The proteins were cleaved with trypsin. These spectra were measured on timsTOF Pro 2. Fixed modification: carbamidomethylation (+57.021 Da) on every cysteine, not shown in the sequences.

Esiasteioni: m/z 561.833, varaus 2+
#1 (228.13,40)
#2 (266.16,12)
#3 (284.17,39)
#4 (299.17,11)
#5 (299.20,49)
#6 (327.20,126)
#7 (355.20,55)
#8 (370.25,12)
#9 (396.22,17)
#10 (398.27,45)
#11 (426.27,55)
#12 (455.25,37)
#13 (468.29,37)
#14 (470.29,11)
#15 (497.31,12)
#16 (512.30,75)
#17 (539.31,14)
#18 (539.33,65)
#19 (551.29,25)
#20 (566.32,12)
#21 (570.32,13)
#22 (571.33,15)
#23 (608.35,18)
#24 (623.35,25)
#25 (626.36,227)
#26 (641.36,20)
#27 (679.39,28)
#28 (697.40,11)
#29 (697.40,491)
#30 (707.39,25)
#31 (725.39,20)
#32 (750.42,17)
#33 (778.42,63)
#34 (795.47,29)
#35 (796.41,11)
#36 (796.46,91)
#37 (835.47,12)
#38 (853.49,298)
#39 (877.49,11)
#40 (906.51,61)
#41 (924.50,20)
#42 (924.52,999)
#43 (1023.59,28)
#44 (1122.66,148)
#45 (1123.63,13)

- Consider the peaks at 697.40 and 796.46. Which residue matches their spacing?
  With a residue mass of 99.07, valine (V) matches the gap of 99.06.

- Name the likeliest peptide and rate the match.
  VVAGVASALAHK
Posterior probability: 0.99

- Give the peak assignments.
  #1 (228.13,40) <unknown>
#2 (266.16,12) <y2-H2O+>
#3 (284.17,39) <y2+>
#4 (299.17,11) <int AGVA>
#5 (299.20,49) <a4+>
#6 (327.20,126) <b4+>
#7 (355.20,55) <y3+>
#8 (370.25,12) <unknown>
#9 (396.22,17) <unknown>
#10 (398.27,45) <a5+>
#11 (426.27,55) <b5+>
#12 (455.25,37) <unknown>
#13 (468.29,37) <y4+>
#14 (470.29,11) <unknown>
#15 (497.31,12) <b6+>
#16 (512.30,75) <y11++>
#17 (539.31,14) <unknown>
#18 (539.33,65) <y5+>
#19 (551.29,25) <unknown>
#20 (566.32,12) <b7-H2O+>
#21 (570.32,13) <unknown>
#22 (571.33,15) <unknown>
#23 (608.35,18) <y6-H2O+>
#24 (623.35,25) <unknown>
#25 (626.36,227) <y6+>
#26 (641.36,20) <unknown>
#27 (679.39,28) <y7-H2O+>
#28 (697.40,11) <unknown>
#29 (697.40,491) <y7+>
#30 (707.39,25) <unknown>
#31 (725.39,20) <unknown>
#32 (750.42,17) <unknown>
#33 (778.42,63) <unknown>
#34 (795.47,29) <unknown>
#35 (796.41,11) <unknown>
#36 (796.46,91) <y8+>
#37 (835.47,12) <y9-H2O+>
#38 (853.49,298) <y9+>
#39 (877.49,11) <unknown>
#40 (906.51,61) <y10-H2O+>
#41 (924.50,20) <unknown>
#42 (924.52,999) <y10+>
#43 (1023.59,28) <y11+>
#44 (1122.66,148) <parent+>
#45 (1123.63,13) <unknown>

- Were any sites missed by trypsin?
  No, none.

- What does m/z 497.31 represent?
  That peak, m/z 497.31, is b6+: the first 6 residues (VVAGVA), charge 1+.

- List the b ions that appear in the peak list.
  b4, b5 and b6.

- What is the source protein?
  Hemoglobin subunit beta-2 (P11517), residues 134 to 145; number of other genes with the same peptide: 4.